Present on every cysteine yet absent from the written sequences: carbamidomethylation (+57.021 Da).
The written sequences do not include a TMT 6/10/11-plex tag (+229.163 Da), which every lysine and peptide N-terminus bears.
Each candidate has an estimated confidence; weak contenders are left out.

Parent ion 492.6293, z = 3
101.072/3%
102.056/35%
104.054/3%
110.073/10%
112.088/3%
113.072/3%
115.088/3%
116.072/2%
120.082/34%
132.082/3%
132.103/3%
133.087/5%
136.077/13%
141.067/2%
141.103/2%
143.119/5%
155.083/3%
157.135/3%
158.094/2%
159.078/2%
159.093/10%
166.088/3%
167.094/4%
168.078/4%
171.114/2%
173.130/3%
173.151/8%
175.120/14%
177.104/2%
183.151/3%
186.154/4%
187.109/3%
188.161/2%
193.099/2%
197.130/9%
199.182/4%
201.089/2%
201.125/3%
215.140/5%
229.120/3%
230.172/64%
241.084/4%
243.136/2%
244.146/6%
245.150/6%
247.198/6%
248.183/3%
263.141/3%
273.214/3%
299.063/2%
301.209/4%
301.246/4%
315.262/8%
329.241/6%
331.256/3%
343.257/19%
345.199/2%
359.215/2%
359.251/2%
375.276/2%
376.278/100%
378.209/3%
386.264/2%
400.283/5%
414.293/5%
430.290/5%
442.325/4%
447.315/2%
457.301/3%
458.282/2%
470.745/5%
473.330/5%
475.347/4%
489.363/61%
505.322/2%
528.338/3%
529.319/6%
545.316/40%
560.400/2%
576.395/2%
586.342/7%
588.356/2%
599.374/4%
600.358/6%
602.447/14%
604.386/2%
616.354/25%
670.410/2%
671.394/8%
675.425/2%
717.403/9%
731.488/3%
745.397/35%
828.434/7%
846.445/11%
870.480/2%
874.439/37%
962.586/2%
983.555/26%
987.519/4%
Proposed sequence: LSDAEELLK (confidence 0.99)
Modifications: only the fixed ones; Calculated monoisotopic mass: 1474.8649 Da; Precursor mass error: +0.8 ppm; Bond coverage: 8 of 8; Precursor neutral mass: 1474.866 Da; Peptide ends: one end was not made by the enzyme; Residues the ladder does not order: none
Identified fragments: 376.278 y1 +K | 489.363 y2 +L | 602.447 y3 +L | 731.488 y4 +E | 343.257 b1 +L | 430.290 b2 +S | 545.316 b3 +D | 616.354 b4 +A | 745.397 b5 +E | 874.439 b6 +E | 987.519 b7 +L | 359.251 y1-NH3 | 315.262 a1 | 588.356 a4 | 717.403 a5 | 846.445 a6 | 201.089 int AE | 215.140 int EL-CO | 243.136 int EL | 102.056 immonium E | 230.172 tag ion

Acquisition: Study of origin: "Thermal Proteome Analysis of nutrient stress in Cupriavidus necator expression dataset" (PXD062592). Taxon: Cupriavidus necator H16. Sample details: strain: H16; material: cells. Protease for the digest: trypsin. The spectra were recorded on Q Exactive. Note that fragments of known charge are reported as if singly charged.